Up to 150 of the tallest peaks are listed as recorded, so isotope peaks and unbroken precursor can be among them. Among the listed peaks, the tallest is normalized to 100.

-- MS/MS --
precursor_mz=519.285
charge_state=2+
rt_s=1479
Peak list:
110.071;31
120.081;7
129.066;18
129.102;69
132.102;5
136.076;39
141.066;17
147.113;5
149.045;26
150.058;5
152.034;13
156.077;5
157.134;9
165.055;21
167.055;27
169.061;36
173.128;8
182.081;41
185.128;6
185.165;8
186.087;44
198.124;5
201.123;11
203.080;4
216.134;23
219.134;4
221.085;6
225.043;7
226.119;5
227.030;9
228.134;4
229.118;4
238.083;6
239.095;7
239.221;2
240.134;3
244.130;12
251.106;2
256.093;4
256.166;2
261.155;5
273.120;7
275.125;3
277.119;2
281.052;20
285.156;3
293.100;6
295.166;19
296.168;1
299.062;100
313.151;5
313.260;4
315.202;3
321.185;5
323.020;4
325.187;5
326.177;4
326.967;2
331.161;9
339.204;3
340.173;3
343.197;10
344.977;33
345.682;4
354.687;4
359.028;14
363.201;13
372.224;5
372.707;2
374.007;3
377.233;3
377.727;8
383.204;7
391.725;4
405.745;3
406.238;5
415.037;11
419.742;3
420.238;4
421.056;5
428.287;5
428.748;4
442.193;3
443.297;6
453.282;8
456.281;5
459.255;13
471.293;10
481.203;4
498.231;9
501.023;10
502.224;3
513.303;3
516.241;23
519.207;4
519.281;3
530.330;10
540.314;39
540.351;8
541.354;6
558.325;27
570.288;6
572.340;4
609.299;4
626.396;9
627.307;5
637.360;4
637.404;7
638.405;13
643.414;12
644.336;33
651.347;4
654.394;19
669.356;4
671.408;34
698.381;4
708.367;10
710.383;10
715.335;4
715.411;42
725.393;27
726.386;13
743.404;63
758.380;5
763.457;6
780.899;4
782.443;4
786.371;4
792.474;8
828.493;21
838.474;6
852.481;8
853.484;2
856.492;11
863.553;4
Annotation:
- 182.081: y1
- 295.166: y2
- 637.360: y5
- 852.481: y7
- 186.087: b2
- 273.120: b3
- 516.241: b5
- 644.336: b6
- 743.404: b7
- 856.492: b8
- 428.748: b8++
- 169.061: b2-NH3
- 256.093: b3-NH3
- 383.204: b4-H2O
- 498.231: b5-H2O
- 627.307: b6-NH3
- 725.393: b7-H2O
- 363.201: b7-H2O++
- 838.474: b8-H2O
- 419.742: b8-H2O++
- 420.238: b8-NH3++
- 715.411: a7
- 828.493: a8
- 519.281: precursor++
- 313.151: int. SKD-H2O
- 331.161: int. SKD
- 343.197: int. DKV
- 372.224: int. KDK
- 456.281: int. DKVI
- 459.255: int. SKDK
- 471.293: int. KDKV
- 136.076: Y immonium
- 296.168: y2 13C
- 853.484: y7 13C
Rank 1: GQSKDKVIY (prob. 0.99)
Modified residues: none | Molecular formula: C46H76N12O15 | Theoretical neutral mass: 1036.5553 Da | Share of listed intensity explained: 35% | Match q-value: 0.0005 | Protein match: SNW domain-containing protein 1 (SNW1, Q13573) | Taxon: Homo sapiens

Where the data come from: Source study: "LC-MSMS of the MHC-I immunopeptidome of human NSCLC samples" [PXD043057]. Source organism: Homo sapiens. Sample details: material: lung tumor tissue; clinical group: non-small cell lung carcinoma; extract: MHC class I immunoprecipitation (W6/32), eluted peptides. No protease was added before measurement. Instrument | orbitrap.